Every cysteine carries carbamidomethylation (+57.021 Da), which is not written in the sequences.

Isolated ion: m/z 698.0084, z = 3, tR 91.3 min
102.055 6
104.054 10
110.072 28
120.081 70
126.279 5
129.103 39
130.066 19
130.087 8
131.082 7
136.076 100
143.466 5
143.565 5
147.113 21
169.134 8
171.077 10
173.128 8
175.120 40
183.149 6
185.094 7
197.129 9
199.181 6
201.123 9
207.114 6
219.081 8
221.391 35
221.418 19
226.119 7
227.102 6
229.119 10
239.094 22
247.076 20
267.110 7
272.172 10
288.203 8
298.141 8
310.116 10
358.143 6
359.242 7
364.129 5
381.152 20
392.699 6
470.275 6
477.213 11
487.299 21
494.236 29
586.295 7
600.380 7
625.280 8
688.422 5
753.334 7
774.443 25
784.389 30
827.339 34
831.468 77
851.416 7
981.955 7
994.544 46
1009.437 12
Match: (+43.01)-HEALMSDLSAYGSSIQALR
Estimated confidence: near certain, 99%
Calculated mass: 2091.0055 Da
Cleavages seen: 13 of 18
Protein match: Spectrin alpha chain, non-erythrocytic 1 (SPTAN1, Q13813)
Species: Homo sapiens
Order not shown by the fragments: H1-E2, S6-D7, L8-A10
Fragment ions:
- E immonium, 102.06
- M immonium, 104.05
- H immonium, 110.07
- Y immonium, 136.08
- internal LS-CO, 173.13
- y1, 175.12
- internal LS, 201.12
- internal MS, 219.08
- internal DL, 229.12
- y2, 288.20
- b2, 310.12
- y3, 359.24
- b3, 381.15
- y4-NH3, 470.28
- y4, 487.30
- b4, 494.24
- y5, 600.38
- b5, 625.28
- y7, 774.44
- b7, 827.34
- y8, 831.47
- y9, 994.54
- b9-H2O, 1009.44

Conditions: The sample is from Homo sapiens. Experimental condition: material: kidney tissue; method: LC-MS/MS, Q Exactive HF. The peptides come from proteins digested with trypsin. Note that fragmentation was by HCD.